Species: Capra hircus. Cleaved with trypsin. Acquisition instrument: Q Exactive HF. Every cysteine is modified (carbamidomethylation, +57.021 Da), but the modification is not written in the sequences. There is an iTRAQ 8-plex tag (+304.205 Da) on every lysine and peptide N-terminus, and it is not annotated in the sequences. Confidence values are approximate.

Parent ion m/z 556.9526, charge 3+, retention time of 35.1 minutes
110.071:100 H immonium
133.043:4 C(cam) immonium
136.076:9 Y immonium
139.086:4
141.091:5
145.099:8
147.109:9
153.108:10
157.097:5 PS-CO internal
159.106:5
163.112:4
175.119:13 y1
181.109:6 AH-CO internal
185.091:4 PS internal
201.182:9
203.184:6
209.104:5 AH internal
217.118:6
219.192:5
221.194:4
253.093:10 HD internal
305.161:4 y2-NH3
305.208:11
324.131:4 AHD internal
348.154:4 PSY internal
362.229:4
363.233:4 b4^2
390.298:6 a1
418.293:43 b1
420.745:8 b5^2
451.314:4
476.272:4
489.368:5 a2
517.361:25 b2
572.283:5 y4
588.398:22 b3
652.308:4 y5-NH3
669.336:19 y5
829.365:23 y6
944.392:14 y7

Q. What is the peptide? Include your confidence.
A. LVAHDCPSYFR (99%)

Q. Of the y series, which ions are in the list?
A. y1, y4, y5, y6 and y7.

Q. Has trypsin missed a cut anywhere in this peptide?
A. There are none.

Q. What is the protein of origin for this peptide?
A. NADP-dependent oxidoreductase domain-containing protein (LOC106503221, A0A452FEU7), residues 353 to 363; the same sequence is also encoded elsewhere (other genes: 2).

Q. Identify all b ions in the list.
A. b1, b2, b3, b4 and b5.